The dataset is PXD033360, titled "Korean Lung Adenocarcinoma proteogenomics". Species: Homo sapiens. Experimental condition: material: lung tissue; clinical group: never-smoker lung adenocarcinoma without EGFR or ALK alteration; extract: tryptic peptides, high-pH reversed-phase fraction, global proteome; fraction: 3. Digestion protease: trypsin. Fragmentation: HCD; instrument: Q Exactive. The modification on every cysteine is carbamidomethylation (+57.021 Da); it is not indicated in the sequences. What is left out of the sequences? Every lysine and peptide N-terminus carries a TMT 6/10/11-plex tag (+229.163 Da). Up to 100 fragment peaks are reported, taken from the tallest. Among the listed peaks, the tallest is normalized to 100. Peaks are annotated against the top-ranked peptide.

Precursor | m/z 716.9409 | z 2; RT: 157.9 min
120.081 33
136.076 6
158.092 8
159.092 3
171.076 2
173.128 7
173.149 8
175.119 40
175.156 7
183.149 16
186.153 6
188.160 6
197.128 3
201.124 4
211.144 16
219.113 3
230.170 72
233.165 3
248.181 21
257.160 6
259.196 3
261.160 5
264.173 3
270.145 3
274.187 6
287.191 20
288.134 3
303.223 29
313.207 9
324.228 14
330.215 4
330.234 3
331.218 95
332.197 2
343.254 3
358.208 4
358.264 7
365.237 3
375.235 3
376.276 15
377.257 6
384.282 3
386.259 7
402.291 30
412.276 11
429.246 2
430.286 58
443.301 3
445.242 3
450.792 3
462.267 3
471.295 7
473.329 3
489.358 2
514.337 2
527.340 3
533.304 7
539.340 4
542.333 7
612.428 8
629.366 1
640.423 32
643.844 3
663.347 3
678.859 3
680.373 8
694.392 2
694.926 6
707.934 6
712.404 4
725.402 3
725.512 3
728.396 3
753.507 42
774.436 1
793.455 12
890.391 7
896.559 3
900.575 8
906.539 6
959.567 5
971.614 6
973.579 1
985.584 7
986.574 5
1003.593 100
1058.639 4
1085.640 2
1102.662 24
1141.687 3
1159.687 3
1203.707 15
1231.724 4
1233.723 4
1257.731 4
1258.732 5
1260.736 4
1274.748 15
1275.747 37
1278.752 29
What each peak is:
ion	m/z
y1	175.119
y2	274.187
y3	375.235
y4	462.267
y5	533.304
y6	680.373
y7	793.455
y8	906.539
y9	1003.593
y10	1102.662
b1	331.218
b2	430.286
b3	527.340
b4	640.423
b5	753.507
b6	900.575
b7	971.614
b8	1058.639
b9	1159.687
y1-NH3	158.092
y2-NH3	257.160
y3-NH3	358.208
y4-NH3	445.242
y6-NH3	663.347
y9-H2O	985.584
y9-NH3	986.574
y10-NH3	1085.640
b2-H2O	412.276
b9-H2O	1141.687
a1	303.223
a2	402.291
a4	612.428
a5	725.512
precursor-H2O^2+	707.934
int. TV-CO	173.128
int. PI-CO	183.149
int. VP	197.128
int. TV	201.124
int. PI	211.144
int. FA	219.113
int. LF-CO	233.165
int. LF	261.160
int. PIL	324.228
int. LFA	332.197
int. PILF	471.295
int. PILFA	542.333
int. PILFAS	629.366
F immonium	120.081
intact tag	230.170
Top candidate: TVPILFASTVR, probability 0.99
PTMs: only the fixed ones
Formula: C64[13C]4H114N15[15N]O17
Theoretical neutral mass: 1431.8652 Da
Error: +1.4 ppm
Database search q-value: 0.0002
Protein: Long-chain fatty acid transport protein 4 (SLC27A4, Q6P1M0)
Protein's organism: Homo sapiens
Neutral mass: 1431.867 Da
Order taken from the database: none